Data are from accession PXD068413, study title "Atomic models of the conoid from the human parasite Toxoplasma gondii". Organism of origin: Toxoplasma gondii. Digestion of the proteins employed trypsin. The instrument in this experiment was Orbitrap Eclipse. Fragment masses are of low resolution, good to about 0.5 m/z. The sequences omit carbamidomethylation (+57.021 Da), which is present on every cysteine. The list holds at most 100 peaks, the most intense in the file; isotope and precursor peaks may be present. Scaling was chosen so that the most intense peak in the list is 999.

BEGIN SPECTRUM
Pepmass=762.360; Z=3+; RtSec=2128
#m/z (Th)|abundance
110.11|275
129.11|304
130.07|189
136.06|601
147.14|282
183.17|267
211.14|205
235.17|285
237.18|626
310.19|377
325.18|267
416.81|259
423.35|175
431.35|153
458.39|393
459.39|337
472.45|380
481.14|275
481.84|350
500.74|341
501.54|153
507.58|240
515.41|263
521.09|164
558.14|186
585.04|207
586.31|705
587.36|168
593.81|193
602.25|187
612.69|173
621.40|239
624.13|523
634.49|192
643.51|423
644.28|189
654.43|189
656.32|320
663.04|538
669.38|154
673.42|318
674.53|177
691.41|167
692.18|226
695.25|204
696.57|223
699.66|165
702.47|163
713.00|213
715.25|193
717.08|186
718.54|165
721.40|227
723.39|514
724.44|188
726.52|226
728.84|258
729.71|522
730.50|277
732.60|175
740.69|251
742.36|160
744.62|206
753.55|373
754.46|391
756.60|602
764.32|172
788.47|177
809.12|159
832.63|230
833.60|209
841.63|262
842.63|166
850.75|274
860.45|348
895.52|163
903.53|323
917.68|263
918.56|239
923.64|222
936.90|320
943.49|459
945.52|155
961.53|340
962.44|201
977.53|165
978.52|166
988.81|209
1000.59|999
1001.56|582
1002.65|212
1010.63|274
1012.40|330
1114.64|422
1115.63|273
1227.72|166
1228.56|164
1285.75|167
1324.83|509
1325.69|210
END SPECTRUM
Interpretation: VYDHAHHTPLNPDDSYLYK
Estimated probability: 99%
Modified residues: none | Chemical formula: C104H145N27O32 | Explained intensity: 48% | Backbone bonds with an ion: 15 of 18 | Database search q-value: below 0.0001 | Taxon: Toxoplasma gondii | Measured neutral mass: 2284.058 Da
Interpreted peaks:
- y8, 1000.59
- y4 or b5, 586.31
- precursor-H2O+++, 756.60
- Imm-Y, 136.06
- y8 isotope, 1001.56
- y11++, 663.04
- y18+++, 729.71
- b6, 723.39
- y11, 1324.83
- b8-H2O, 943.49
- b11++, 643.51
- y9, 1114.64
- y2, 310.19
- b7, 860.45
- b8, 961.53
- y17++, 1012.40
- y7, 903.53
- y5, 673.42
- y1-H2O, 129.11
- a2, 235.17
- y1, 147.14
- Imm-H, 110.11
- y14++ or b15++, 850.75
- y9 isotope, 1115.63
- b4, 515.41
- b15-H2O++ or y14-H2O++, 841.63
- b12++, 692.18
- y11 isotope, 1325.69
- b17++, 988.81
- b8 isotope, 962.44
- b11-H2O++, 634.49
- b6 isotope, 724.44
- y9++, 558.14
- y6, 788.47
- y5 isotope, 674.53
- y3, 423.35
- b11, 1285.75
- y10, 1227.72